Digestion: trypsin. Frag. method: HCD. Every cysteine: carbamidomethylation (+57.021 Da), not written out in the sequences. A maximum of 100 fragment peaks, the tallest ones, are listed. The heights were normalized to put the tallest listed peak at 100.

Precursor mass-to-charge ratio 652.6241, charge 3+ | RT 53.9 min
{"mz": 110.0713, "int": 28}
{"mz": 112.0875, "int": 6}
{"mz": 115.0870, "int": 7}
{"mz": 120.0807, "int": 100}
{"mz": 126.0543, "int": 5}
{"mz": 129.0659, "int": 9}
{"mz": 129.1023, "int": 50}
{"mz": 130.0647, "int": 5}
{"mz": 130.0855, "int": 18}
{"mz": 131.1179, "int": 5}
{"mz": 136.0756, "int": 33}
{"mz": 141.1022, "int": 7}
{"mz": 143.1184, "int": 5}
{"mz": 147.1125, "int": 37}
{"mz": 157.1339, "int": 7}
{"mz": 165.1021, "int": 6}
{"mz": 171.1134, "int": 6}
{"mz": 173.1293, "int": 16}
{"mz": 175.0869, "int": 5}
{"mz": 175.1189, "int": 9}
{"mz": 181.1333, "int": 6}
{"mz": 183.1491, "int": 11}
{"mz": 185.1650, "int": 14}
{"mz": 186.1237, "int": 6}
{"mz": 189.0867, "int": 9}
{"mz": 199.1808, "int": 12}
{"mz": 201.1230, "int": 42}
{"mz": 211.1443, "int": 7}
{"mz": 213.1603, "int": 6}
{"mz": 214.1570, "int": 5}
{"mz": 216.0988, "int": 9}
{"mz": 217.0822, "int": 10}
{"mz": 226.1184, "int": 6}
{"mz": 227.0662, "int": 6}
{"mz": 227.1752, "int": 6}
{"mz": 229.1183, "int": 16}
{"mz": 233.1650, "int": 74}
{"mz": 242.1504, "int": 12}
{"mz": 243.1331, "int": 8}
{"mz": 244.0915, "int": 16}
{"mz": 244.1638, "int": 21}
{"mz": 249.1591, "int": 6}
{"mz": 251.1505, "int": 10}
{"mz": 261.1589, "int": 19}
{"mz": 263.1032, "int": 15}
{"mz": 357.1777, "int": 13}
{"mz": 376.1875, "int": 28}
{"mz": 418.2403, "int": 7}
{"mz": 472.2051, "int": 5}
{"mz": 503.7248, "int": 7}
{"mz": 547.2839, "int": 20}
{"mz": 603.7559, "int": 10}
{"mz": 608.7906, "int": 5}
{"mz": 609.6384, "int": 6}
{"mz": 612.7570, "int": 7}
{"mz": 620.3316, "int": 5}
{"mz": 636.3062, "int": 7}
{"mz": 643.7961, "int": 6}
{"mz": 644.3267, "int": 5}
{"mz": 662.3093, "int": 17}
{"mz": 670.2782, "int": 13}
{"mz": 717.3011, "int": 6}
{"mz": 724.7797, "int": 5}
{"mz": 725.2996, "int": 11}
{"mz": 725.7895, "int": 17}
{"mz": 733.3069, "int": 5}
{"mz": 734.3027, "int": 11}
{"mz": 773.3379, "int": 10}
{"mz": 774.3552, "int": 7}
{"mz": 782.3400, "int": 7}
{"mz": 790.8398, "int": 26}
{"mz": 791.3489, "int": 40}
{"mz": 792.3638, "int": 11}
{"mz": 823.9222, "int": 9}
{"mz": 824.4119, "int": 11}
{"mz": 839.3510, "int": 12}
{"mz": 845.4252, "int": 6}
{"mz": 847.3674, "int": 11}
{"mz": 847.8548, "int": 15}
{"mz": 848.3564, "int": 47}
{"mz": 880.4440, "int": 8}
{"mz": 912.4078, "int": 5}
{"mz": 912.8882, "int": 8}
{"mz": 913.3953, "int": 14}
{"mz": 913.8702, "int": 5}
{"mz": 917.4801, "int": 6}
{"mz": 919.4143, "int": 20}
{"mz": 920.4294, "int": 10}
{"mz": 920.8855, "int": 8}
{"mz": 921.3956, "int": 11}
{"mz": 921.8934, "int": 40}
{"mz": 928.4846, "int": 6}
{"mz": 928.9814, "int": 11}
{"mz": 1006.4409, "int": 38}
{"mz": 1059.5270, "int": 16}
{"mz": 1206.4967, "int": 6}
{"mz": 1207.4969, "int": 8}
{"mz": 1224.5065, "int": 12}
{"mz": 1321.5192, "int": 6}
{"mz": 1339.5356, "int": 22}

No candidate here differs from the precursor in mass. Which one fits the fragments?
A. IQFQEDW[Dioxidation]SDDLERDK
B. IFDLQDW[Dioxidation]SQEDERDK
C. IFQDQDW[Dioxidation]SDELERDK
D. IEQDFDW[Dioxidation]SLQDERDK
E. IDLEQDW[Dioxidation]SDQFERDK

The peptide is IFDLQDW[Dioxidation]SQEDERDK (B).

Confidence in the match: probable
Peak assignments: {"y1 +K": 147.1125, "y3 +RD": 418.2403, "y4 +E": 547.2839, "y5 +D": 662.3093, "y6 +E": 791.3489, "y7 +Q": 919.4143, "y8 +S": 1006.4409, "y8(2+)": 503.7248, "y9 +W[Dioxidation]": 1224.5065, "y9(2+)": 612.7570, "y10 +D": 1339.5356, "y10(2+)": 670.2782, "y11(2+) +Q": 734.3027, "y12(2+) +L": 790.8398, "y13(2+) +D": 848.3564, "y14(2+) +F": 921.8934, "b2 +IF": 261.1589, "b3 +D": 376.1875, "b13(2+)": 847.8548, "y1-18": 129.1023, "y1-17": 130.0855, "y6-18": 773.3379, "y9-18": 1206.4967, "y9-17": 1207.4969, "y9-18(2+)": 603.7559, "y10-18": 1321.5192, "y11-18(2+)": 725.2996, "y11-17(2+)": 725.7895, "y12-17(2+)": 782.3400, "y14-18(2+)": 912.8882, "b13-17(2+)": 839.3510, "a2": 233.1650, "DL-28 internal": 201.1230, "SQ internal": 216.0988, "DL internal": 229.1183, "LQ internal": 242.1504, "QD internal": 244.0915, "FD internal": 263.1032, "DLQ internal": 357.1777, "DLQD internal": 472.2051, "immonium R-17": 112.0875, "immonium F": 120.0807, "y14-18(2+) 13C": 913.3953}